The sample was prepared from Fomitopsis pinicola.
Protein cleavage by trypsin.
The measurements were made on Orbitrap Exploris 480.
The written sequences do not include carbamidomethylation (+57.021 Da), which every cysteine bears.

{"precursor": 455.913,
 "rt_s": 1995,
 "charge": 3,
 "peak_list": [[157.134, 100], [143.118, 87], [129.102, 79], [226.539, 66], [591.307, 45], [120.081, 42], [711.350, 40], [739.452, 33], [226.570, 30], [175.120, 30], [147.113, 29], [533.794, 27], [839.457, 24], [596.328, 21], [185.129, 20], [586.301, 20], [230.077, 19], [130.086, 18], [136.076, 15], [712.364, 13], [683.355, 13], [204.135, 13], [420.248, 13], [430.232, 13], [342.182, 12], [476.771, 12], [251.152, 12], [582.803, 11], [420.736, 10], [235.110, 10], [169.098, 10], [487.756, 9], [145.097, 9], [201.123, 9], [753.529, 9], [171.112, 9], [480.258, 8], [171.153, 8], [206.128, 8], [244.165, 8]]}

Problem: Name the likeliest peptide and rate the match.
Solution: AIDGGLKDANHVR 0.99

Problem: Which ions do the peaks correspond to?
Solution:
a2: 157.134
y1: 175.120
b2: 185.129
y3²⁺: 206.128
int(DGG): 230.077
y8²⁺: 476.771
y10²⁺: 533.794
y11²⁺: 591.307
y5: 596.328
y6: 711.350
y7: 839.457

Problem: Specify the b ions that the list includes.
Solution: b2.